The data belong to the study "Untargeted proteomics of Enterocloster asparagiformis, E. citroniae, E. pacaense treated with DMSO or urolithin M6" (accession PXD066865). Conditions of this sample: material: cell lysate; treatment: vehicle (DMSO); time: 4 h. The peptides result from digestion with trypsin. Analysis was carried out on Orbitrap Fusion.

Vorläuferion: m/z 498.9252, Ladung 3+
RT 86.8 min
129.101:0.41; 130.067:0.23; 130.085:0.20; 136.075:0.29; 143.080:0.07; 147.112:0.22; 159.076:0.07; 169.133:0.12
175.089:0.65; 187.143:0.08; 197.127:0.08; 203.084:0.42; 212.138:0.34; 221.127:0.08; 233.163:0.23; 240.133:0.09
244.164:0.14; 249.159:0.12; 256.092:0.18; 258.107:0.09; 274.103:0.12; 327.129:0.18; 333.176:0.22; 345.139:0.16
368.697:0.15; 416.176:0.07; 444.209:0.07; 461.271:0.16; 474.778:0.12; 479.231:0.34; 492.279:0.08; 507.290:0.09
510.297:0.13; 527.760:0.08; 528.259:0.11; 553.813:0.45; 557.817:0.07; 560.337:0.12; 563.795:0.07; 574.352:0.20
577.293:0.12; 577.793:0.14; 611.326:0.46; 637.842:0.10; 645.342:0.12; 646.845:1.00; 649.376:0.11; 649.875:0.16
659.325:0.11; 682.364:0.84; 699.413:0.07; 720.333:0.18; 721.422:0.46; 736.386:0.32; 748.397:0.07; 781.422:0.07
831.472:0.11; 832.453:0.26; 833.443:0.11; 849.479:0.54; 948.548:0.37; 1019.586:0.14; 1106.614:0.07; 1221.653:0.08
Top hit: MAADSAVQFLKGEK
Confidence in the match: very high
Runners-up: -
Elemental formula: C65H107N17O21S; Theoretical neutral mass: 1493.7548 Da; Error: -0.7 ppm; Share of listed intensity explained: 65%; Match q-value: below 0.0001; Protein match: D-galactose/methyl-galactoside binding periplasmic protein MglB (ABID13_000051, A0A3E2VFC3); Taxon: Enterocloster citroniae; Residues the ladder does not order: G12-E13
Assigned peaks: 646.845: y12^2 | 682.364: y13^2 | 175.089: a2 | 849.479: y7 | 721.422: y6 | 611.326: y11^2 | 553.813: y10^2 | 203.084: b2 | 129.101: y1-H2O | 948.548: y8 | 832.453: y7-NH3 | 130.067: y2-NH3^2 | 333.176: y3 | 147.112: y1 | 574.352: y5 | 130.085: y1-NH3 | 256.092: internal ADS-H2O | 345.139: internal AADS | 461.271: y4 | 1019.586: y9 | 510.297: y9^2 | 474.778: y8^2 | 274.103: internal ADS | 831.472: y7-H2O | 637.842: y12-H2O^2 | 258.107: internal AAD | 1221.653: y11 | 1106.614: y10 | 143.080: internal AA | 159.076: internal SA